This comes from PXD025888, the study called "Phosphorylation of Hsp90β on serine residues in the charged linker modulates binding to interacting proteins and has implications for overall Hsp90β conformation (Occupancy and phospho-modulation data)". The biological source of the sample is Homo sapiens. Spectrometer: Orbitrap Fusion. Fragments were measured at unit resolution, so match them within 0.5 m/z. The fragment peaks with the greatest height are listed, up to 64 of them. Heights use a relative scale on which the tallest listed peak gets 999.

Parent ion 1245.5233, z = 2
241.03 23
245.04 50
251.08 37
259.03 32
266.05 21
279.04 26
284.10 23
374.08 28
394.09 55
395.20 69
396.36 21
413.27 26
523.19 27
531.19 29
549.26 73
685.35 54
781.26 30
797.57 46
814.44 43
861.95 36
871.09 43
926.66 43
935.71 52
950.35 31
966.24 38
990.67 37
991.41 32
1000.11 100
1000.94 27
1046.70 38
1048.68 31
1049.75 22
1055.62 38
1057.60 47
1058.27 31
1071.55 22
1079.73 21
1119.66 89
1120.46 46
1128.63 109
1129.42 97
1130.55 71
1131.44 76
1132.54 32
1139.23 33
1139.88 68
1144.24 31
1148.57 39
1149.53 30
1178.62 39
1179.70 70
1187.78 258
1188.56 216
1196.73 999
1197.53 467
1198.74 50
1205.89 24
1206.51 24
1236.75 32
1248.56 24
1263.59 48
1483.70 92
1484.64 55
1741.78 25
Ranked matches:
  DYDEEEQGYDS[Phospho]EK[Label:13C(6)15N(2)]EK[Label:13C(6)15N(2)]K[Label:13C(6)15N(2)]EEK[Label:13C(6)15N(2)]	99%
Calculated mass: 2489.0313 Da
Matched intensity: 53%
Cleavages seen: 13 of 18
Organism: Homo sapiens
Precursor neutral mass: 2489.032 Da
Peaks accounted for:
1196.73 → prec-H3PO4++
1187.78 → y18++
1000.11 → y16-H3PO4++
1483.70 → y12-H3PO4
1119.66 → b18-H3PO4++
549.26 → y4
395.20 → y3-H2O
1484.64 → y12-H3PO4 iso1
394.09 → b3
685.35 → y5
1263.59 → y10-H3PO4
1057.60 → y17-H3PO4++
814.44 → y6
871.09 → y14-H3PO4++
1148.57 → y9-H3PO4
966.24 → b8
251.08 → a2
950.35 → y7
781.26 → b6
1149.53 → y9-H3PO4 iso1
531.19 → y4-H2O
523.19 → b4
413.27 → y3
279.04 → b2
284.10 → y2
396.36 → y3-H2O iso1
266.05 → y2-H2O
1079.73 → y8